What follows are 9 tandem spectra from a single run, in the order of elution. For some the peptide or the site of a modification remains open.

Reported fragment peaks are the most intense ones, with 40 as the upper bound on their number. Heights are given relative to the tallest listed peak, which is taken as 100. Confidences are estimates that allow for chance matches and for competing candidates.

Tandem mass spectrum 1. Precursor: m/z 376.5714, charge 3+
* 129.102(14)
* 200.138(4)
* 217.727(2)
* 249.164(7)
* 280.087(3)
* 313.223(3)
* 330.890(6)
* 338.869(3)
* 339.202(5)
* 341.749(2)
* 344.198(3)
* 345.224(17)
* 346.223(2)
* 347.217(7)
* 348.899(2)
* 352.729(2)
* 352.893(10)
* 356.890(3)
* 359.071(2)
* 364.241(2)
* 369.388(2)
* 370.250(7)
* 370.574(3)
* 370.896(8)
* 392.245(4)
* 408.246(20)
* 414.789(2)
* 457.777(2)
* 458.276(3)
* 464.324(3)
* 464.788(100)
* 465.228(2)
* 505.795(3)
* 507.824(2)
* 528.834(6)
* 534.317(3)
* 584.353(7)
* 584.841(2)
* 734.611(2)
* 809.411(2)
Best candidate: AKIKARDLRG
Conf.: probable
Protein: Large ribosomal subunit protein uL29 (RPL35, P42766)
Fragment assignments: b(2) at 200.14, b(3) at 313.22, y(6)++ at 344.20, y(3) at 345.22, y(9)+++ at 352.89, precursor-NH3+++ at 370.90, b(7)++ at 392.25, y(7)++ at 408.25, y(8)++ at 464.79, y(9)++ at 528.83

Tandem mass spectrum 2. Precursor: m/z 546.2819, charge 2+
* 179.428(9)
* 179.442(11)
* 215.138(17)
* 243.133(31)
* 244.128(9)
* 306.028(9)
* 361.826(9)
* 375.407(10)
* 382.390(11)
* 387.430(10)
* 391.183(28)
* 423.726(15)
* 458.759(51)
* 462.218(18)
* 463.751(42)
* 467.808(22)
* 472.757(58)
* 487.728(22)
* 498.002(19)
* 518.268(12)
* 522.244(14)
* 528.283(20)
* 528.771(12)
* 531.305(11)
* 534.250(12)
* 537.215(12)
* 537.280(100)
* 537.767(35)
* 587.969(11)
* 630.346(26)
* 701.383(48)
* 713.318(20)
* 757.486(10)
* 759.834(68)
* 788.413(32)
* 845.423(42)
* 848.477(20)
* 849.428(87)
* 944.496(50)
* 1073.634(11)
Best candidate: LESKTAASGVE
Conf.: probable
Protein: PDZ and LIM domain protein 1 (PDLIM1, O00151)
Fragment assignments: a(2) at 215.14, b(2) at 243.13, int(TAA) at 244.13, y(4) at 391.18, y(5) at 462.22, b(10)-H2O++ at 463.75, b(10)++ at 472.76, precursor-H2O++ at 537.28, precursor-NH3++ at 537.77, b(6) at 630.35, b(7) at 701.38, b(8) at 788.41, b(9) at 845.42, y(9) at 849.43, b(10) at 944.50

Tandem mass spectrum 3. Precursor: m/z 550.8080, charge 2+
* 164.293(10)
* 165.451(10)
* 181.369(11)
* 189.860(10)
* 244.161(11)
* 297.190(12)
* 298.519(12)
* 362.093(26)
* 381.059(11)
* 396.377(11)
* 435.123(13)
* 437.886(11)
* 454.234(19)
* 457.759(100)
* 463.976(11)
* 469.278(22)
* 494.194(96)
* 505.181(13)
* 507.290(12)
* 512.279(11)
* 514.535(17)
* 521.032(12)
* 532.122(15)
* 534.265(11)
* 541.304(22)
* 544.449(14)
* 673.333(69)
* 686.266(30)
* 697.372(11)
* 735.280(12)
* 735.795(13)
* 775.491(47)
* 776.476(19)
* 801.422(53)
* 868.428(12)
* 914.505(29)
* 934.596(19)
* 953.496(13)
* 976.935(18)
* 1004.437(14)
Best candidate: unidentified

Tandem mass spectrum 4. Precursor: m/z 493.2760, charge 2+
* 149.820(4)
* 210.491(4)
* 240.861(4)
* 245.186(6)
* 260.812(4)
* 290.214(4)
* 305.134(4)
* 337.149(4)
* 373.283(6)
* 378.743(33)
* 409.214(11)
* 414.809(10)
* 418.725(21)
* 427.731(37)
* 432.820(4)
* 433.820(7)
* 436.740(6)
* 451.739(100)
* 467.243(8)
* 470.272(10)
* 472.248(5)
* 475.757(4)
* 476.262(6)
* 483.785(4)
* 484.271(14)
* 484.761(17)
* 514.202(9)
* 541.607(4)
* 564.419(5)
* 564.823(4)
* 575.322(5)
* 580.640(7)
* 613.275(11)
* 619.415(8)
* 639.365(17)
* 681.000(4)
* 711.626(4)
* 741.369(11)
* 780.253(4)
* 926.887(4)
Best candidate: NDHFVKLI
Conf.: probable
Protein: Glyceraldehyde-3-phosphate dehydrogenase (GAPDH, P04406)
Fragment assignments: y(2) at 245.19, y(3) at 373.28, y(6)++ at 378.74, b(7)-H2O++ at 418.73, b(7)++ at 427.73, precursor-H2O++ at 484.27, precursor-NH3++ at 484.76, b(4) at 514.20, b(5) at 613.28, y(5) at 619.42, b(6) at 741.37

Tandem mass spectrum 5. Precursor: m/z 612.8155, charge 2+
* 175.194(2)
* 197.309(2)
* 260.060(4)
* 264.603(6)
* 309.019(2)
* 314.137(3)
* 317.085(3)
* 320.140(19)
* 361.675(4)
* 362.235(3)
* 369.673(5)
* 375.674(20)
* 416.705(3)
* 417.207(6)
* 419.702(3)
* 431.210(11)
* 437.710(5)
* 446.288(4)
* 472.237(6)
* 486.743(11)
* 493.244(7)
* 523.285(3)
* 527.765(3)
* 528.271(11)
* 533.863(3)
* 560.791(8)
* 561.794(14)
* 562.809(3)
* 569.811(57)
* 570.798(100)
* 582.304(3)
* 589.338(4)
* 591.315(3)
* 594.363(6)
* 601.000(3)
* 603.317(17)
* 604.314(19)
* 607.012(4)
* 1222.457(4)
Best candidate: unidentified

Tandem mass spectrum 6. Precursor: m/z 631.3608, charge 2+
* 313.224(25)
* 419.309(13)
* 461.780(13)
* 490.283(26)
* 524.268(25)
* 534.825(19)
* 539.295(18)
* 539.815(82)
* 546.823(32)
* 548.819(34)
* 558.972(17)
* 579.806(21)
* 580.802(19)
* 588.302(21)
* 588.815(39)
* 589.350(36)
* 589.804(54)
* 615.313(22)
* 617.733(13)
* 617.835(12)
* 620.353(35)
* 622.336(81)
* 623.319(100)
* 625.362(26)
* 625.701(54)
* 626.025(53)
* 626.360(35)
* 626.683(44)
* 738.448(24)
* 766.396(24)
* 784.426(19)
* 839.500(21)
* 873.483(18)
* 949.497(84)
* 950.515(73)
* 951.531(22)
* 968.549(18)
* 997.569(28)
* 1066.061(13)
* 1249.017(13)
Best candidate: ALKPSQITGTVF
Conf.: secure
Protein: Formin-like protein 1 (FMNL1, O95466)
Fragment assignments: b(3) at 313.22, b(10)-H2O++ at 490.28, y(5) at 524.27, y(10)++ at 539.30, b(11)-H2O++ at 539.82, b(11)++ at 548.82, b(6) at 625.36, b(7) at 738.45, b(8) at 839.50, y(9) at 949.50, b(10) at 997.57

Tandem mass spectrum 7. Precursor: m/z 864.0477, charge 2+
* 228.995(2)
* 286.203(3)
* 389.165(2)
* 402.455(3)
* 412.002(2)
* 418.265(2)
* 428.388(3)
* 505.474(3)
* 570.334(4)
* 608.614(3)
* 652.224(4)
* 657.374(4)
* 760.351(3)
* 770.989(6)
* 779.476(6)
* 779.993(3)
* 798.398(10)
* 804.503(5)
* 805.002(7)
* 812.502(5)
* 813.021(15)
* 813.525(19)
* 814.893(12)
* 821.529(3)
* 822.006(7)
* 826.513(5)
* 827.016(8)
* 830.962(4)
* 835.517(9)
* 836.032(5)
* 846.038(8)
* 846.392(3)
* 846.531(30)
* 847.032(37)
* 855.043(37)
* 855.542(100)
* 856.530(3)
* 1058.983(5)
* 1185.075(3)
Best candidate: no peptide assigned

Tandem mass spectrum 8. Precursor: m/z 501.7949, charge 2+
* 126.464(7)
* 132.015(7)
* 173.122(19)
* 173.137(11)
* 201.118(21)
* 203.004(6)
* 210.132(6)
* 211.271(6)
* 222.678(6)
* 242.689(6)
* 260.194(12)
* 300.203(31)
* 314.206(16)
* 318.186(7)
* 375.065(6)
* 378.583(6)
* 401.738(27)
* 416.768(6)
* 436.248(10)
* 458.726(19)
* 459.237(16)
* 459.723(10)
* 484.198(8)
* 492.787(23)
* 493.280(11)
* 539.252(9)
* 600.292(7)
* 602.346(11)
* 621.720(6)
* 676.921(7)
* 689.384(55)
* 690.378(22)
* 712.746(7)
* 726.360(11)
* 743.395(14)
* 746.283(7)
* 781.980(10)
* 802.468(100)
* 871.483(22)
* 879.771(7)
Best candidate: SLLSNDLKL
Conf.: probable
Fragment assignments: y(2) at 260.19, b(3) at 314.21, y(7)++ at 401.74, b(8)++ at 436.25, precursor-H2O++ at 492.79, precursor-NH3++ at 493.28, y(5) at 602.35, y(6) at 689.38, b(7)-NH3 at 726.36, b(7) at 743.40, y(7) at 802.47, b(8) at 871.48

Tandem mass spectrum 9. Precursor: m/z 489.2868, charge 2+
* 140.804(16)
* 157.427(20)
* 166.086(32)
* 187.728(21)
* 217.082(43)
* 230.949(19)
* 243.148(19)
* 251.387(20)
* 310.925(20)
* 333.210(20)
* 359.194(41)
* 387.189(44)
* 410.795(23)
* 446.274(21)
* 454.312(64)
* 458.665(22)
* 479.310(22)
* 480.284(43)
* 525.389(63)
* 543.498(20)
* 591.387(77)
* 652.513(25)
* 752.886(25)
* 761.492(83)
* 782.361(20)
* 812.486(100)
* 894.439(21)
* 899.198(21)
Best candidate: SEGLIKALF
Conf.: favoured
Fragment assignments: y(1) at 166.09, b(2) at 217.08, a(4) at 359.19, b(4) at 387.19, precursor-H2O++ at 480.28, y(5) at 591.39, y(7) at 761.49, b(8) at 812.49

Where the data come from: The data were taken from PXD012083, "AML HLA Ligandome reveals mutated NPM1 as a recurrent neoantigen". The sample was obtained from Homo sapiens. Recorded for this sample: material: peripheral blood mononuclear cells; clinical group: acute myeloid leukemia; extract: HLA-bound peptides (immunoprecipitation). Protease treatment was omitted before the peptides were measured. The spectra were recorded with CID fragmentation.